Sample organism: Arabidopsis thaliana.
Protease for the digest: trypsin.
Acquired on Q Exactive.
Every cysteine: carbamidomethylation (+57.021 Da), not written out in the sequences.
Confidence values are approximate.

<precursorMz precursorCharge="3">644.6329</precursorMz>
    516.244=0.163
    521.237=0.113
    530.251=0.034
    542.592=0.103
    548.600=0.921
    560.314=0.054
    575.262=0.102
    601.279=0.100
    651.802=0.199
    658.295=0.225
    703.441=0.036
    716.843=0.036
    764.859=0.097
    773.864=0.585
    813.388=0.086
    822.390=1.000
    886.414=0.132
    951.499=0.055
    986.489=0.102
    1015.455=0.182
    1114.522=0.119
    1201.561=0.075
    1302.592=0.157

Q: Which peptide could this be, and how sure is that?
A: SSNPPFTSVELDHSDSGR (99%)

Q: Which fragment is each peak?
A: y15²⁺ (822.390) | y15³⁺ (548.600) | y14²⁺ (773.864) | y6 (658.295) | y12²⁺ (651.802) | y9 (1015.455) | y12 (1302.592) | y8 (886.414) | y10 (1114.522) | y5 (521.237) | y11²⁺ (601.279) | y14-H2O²⁺ (764.859) | y15-H2O²⁺ (813.388) | y11 (1201.561)